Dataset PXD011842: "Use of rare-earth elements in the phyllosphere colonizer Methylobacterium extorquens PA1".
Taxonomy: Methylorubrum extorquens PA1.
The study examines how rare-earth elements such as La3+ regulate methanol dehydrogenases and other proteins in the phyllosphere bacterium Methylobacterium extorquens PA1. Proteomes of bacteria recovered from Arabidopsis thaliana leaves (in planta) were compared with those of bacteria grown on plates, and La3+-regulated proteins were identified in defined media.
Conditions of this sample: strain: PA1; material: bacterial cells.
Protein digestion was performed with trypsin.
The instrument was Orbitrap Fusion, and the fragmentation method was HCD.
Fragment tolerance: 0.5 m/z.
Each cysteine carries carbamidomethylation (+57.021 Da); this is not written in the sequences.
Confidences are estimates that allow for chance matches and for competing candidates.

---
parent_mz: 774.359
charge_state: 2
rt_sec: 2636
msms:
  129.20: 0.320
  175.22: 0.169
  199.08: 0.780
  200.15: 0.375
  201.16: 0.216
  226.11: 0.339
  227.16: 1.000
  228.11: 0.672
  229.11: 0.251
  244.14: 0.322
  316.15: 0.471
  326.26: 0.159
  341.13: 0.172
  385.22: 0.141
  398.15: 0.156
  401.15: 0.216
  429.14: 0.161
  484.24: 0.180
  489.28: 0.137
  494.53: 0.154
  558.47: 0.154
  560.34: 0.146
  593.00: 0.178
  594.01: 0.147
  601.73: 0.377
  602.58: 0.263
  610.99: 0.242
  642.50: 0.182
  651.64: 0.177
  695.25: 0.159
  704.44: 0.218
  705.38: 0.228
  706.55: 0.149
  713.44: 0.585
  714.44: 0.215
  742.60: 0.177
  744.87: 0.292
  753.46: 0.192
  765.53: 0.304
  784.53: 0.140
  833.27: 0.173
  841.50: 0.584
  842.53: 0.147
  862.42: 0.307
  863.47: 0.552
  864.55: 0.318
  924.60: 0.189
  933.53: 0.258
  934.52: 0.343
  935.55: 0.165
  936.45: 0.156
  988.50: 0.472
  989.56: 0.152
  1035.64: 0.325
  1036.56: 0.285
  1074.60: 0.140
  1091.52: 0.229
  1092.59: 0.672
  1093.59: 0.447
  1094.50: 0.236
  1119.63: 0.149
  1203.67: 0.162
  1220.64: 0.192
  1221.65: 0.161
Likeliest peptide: AEDLMM[+15.9949]GAPAEATPK, probability 0.95
Mods: oxidation on M6
Elemental formula: C64H106N16O24S2
Bonds covered: 9 of 14
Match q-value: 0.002
From protein: Aspartate--tRNA(Asp/Asn) ligase (aspS, B7KN33)
Order not shown by the fragments: A1-E2, P9-A12, P14-K15
What each peak is:
| m/z | ion |
|---|---|
| 129.20 | y1-H2O+ |
| 201.16 | b2+ |
| 226.11 | y2-H2O+ |
| 227.16 | y2-NH3+ |
| 244.14 | y2+ |
| 316.15 | b3+ |
| 401.15 | a4+ |
| 429.14 | b4+ |
| 560.34 | b5+ or y11++ |
| 713.44 | y7+ |
| 714.44 | y7+ M+1 |
| 765.53 | precursor-H2O++ |
| 784.53 | y8+ |
| 841.50 | y9+ |
| 842.53 | y9+ M+1 |
| 988.50 | y10+ |
| 989.56 | y10+ M+1 |
| 1119.63 | y11+ |
| 1203.67 | b12+ |